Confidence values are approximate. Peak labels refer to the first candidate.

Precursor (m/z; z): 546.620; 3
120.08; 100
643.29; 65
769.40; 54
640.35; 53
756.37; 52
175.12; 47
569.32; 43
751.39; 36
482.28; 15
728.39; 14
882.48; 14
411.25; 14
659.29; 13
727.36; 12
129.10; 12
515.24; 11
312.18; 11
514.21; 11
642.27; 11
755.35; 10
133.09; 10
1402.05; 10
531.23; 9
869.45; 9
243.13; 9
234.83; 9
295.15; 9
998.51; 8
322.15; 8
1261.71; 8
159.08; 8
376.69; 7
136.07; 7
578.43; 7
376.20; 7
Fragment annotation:
  175.12 y_1
  312.18 y_2
  411.25 y_3
  482.28 y_4
  569.32 y_5
  640.35 y_6
  769.40 y_7
  882.48 y_8
  515.24 b_3
  643.29 b_4
  322.15 b_4++
  756.37 b_5
  869.45 b_6
  998.51 b_7
  295.15 y_2-NH3
  751.39 y_7-H2O
  376.20 y_7-H2O++
  376.69 y_7-NH3++
  728.39 a_5
  159.08 int AS
  243.13 int LE
What it could be:
* (+43.01)-RWEQLLEASAVHR (99%)
Calculated monoisotopic mass: 1636.8434 Da
Explained intensity: 68%
Bond coverage: 10 of 12
Taxon: Homo sapiens
Residues the ladder does not order: R1-E3

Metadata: Sample source (organism): Homo sapiens. Sample details: material: lung tissue; clinical group: adjacent non-tumor lung; method: label-free LC-MS/MS, Q Exactive, basic reversed-phase fractionation; fraction: bRPLC fraction 03. Digestion protease: trypsin. The data were collected using HCD fragmentation.